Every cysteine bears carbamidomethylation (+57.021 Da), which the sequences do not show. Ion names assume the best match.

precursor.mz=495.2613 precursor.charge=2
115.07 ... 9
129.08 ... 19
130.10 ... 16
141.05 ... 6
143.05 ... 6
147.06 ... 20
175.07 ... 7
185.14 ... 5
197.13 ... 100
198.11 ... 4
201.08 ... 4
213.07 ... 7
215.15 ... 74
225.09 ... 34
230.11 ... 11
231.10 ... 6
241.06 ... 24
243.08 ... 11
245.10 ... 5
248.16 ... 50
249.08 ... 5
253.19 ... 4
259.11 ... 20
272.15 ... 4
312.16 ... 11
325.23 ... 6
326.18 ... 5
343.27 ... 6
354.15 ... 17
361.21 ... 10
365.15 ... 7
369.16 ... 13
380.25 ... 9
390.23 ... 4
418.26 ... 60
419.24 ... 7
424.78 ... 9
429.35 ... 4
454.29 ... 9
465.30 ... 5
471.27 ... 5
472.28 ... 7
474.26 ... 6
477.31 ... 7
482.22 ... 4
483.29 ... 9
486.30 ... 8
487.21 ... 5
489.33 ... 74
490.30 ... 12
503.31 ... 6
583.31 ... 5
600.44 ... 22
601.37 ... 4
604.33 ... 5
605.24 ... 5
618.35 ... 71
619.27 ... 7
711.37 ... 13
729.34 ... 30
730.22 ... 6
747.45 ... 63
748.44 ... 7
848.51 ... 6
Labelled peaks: y1+ +K (147.06); y2+ +T (248.16); y3+ +L (361.21); y4+ +G (418.26); y5+ +A (489.33); y6+ +E (618.35); y7+ +E (747.45); b2+ +EL (243.08); y1-H2O+ (129.08); y2-H2O+ (230.11); y3-H2O+ (343.27); y5-H2O+ (471.27); y5-NH3+ (472.28); b2-H2O+ (225.09); b3-H2O+ (354.15); b4-H2O+ (483.29); a2+ (215.15); precursor-H2O++ (486.30); y4+ isotope (419.24); y5+ isotope (490.30); y6+ isotope (619.27); y7+ isotope (748.44)
Proposed peptide: ELEEAGLTK (confidence 0.99)
Modifications: none
Monoisotopic mass: 988.5077 Da
Share of listed intensity explained: 57%

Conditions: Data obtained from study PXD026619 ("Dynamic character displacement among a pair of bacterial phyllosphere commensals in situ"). The study's record names Rhizobium sp. Leaf68 and Sphingomonas sp. Leaf257. Digestion was done with trypsin. Fragmentation was carried out by HCD, with Orbitrap Fusion as the instrument. Fragment tolerance: 0.5 m/z.